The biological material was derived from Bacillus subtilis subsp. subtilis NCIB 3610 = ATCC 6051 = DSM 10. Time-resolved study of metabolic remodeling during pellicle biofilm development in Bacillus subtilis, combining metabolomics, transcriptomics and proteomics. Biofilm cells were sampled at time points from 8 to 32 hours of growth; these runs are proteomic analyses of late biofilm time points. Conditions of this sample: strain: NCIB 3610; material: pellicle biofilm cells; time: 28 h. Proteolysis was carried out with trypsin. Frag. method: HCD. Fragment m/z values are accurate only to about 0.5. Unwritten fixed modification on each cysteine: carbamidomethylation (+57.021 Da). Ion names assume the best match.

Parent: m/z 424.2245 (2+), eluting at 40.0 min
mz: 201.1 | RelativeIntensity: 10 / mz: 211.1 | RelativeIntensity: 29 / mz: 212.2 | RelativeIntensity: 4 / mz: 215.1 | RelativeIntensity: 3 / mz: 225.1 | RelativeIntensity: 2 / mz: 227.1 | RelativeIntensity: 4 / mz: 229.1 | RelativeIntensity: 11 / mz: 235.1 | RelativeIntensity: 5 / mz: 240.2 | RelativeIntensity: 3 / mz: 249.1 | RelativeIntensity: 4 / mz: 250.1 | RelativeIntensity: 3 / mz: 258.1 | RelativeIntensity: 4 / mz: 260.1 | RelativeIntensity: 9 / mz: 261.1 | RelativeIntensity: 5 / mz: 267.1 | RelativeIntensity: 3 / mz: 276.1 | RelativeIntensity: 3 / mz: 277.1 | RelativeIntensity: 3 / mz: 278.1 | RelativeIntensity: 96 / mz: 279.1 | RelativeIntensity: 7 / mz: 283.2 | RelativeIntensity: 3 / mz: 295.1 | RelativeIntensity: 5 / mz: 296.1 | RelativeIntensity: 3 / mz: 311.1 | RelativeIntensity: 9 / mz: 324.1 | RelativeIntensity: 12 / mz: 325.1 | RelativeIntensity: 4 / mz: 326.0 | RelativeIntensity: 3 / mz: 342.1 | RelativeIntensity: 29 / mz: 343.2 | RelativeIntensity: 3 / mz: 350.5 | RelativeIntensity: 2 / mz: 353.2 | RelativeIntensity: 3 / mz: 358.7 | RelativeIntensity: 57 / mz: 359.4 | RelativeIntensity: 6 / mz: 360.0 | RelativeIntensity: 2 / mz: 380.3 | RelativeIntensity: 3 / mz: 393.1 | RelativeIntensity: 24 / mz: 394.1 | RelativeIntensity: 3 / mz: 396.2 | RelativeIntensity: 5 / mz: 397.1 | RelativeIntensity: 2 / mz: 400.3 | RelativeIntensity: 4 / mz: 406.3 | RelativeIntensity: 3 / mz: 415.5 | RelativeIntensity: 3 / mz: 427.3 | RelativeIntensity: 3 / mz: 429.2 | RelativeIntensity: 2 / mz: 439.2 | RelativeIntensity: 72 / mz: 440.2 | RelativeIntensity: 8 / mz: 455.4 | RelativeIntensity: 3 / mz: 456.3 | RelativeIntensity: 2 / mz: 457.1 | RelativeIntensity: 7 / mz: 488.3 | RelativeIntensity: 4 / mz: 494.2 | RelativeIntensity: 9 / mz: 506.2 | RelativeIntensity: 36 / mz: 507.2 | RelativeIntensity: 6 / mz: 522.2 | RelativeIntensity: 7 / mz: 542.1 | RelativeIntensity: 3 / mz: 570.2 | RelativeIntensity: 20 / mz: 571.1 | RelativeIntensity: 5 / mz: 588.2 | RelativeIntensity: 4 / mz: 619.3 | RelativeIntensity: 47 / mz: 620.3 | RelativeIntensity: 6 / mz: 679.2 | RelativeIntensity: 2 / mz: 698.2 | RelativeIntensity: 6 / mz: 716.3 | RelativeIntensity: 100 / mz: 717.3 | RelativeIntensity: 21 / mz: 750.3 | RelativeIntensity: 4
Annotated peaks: 716.3 (y6); 278.1 (y2); 358.7 (y6(2+)); 619.3 (y5); 506.2 (y4); 211.1 (b2-H2O); 342.1 (b3); 393.1 (y3); 717.3 (y6+i); 570.2 (b5); 324.1 (b3-H2O); 229.1 (b2); 201.1 (a2); 260.1 (y2-H2O); 620.3 (y5+i); 507.2 (y4+i); 571.1 (b5+i); 488.3 (y4-H2O); 394.1 (y3+i)
Assignment: MPLLDMK (confidence 99%)
Modifications: none
Theoretical neutral mass: 846.4343 Da
Precursor error: +0.1 ppm
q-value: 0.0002
Protein: Uncharacterized HTH-type transcriptional regulator YkuM (ykuM, O34827)
Residues: 248-254
Species: Bacillus subtilis
Order not fixed by the main ion series: M6-K7